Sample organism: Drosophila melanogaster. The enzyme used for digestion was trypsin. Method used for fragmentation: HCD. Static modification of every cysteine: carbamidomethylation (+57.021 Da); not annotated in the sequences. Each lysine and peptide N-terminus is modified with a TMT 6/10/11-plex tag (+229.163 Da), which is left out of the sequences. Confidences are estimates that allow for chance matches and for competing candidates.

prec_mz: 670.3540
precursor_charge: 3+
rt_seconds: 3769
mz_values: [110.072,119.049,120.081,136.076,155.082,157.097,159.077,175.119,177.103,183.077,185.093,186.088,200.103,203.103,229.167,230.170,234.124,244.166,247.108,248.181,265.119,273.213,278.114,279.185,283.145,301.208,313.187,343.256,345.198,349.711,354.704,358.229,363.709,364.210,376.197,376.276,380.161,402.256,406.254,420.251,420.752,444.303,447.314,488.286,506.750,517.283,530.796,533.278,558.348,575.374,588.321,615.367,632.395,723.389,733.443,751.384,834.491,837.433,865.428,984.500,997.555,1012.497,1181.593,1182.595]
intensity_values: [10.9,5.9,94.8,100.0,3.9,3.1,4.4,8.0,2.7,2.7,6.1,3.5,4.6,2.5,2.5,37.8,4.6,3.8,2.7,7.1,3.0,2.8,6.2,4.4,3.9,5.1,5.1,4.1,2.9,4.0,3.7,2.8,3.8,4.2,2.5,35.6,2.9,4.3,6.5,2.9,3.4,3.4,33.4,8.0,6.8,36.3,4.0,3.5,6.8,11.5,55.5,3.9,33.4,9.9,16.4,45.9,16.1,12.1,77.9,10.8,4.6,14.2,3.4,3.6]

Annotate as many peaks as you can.
376.276: y1+ +K
447.314: y2+ +A
575.374: y3+ +Q
632.395: y4+ +G
733.443: y5+ +T
834.491: y6+ +T
997.555: y7+ +Y
301.208: b1+ +A
402.256: b2+ +T
517.283: b3+ +D
588.321: b4+ +A
751.384: b5+ +Y
865.428: b6+ +N
1012.497: b7+ +F
558.348: y3-NH3+
615.367: y4-NH3+
273.213: a1+
723.389: a5+
837.433: a6+
984.500: a7+
159.077: internal TG
185.093: internal TT-H2O
186.088: internal GQ
200.103: internal QA
203.103: internal TT
247.108: internal YT-H2O
265.119: internal YT
278.114: internal YN
120.081: F immonium
136.076: Y immonium
230.170: whole tag

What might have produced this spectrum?
ATDAYNFYTTGQAK
ID confidence: 99%

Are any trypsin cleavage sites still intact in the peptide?
It has none.

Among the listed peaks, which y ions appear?
y1, y2, y3, y4, y5, y6 and y7.

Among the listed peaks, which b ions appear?
b1, b2, b3, b4, b5, b6 and b7.